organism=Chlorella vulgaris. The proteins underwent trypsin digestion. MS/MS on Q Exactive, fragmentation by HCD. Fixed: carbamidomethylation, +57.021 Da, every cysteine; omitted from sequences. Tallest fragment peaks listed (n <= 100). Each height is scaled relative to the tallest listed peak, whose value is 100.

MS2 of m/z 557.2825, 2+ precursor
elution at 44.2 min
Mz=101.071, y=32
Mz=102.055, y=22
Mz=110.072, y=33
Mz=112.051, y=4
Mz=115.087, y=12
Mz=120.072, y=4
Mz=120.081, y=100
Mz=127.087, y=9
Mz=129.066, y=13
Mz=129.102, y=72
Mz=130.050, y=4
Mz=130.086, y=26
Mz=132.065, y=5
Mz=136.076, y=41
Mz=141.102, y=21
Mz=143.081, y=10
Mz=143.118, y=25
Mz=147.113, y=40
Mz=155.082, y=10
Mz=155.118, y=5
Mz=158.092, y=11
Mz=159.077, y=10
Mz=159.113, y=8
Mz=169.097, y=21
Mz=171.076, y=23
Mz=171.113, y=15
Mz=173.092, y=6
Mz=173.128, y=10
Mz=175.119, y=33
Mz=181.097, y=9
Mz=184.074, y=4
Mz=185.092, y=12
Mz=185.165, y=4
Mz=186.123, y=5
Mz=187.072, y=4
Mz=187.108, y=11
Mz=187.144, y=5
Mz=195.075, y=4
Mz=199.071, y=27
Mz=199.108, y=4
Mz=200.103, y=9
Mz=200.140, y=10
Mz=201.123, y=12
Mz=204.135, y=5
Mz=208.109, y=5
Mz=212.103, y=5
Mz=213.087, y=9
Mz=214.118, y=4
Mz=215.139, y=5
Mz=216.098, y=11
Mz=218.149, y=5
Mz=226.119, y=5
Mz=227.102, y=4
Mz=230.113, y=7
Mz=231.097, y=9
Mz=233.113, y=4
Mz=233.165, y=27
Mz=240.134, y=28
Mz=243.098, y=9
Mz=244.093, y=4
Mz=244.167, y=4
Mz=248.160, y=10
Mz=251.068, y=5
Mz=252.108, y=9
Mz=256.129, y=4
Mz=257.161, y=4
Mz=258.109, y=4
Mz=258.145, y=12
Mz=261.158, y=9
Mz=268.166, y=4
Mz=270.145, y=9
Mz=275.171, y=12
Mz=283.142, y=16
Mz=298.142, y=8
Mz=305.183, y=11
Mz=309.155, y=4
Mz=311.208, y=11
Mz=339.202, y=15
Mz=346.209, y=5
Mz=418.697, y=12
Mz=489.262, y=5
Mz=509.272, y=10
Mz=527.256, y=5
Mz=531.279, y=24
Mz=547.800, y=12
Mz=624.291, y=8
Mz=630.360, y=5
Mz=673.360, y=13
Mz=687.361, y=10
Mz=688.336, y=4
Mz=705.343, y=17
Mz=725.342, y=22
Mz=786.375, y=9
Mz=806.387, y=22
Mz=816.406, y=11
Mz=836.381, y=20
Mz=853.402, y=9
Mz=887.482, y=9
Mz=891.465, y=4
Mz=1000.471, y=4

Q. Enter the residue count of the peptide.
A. The peptide has 9 residues.

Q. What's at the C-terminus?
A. K (lysine).

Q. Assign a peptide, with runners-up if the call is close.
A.
* IFQTDYAQK [firm, 99%]

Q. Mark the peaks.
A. Q immonium (101.07); F immonium (120.08); y1-18 (129.10); y1-17 (130.09); Y immonium (136.08); y1 (147.11); a2 (233.17); y2-18 (257.16); y2-17 (258.15); b2 (261.16); y2 (275.17); y3 (346.21); y7-17^2 (418.70); y4 (509.27); y5 (624.29); y6 (725.34); y7-17 (836.38); y7 (853.40); y8 (1000.47)

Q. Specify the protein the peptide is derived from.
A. Proteasome subunit alpha type-3 (D9Q98_001303, A0A9D4U092), residues 21 to 29.

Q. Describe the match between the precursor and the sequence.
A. By calculation the m/z is 557.2824, which means an error of +0.2 ppm.

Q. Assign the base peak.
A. Ion F immonium is the peak at m/z 120.081: the immonium ion of phenylalanine.

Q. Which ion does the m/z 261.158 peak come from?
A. The ion observed at m/z 261.158 is b2. It represents the first 2 residues (IF), charge 1+.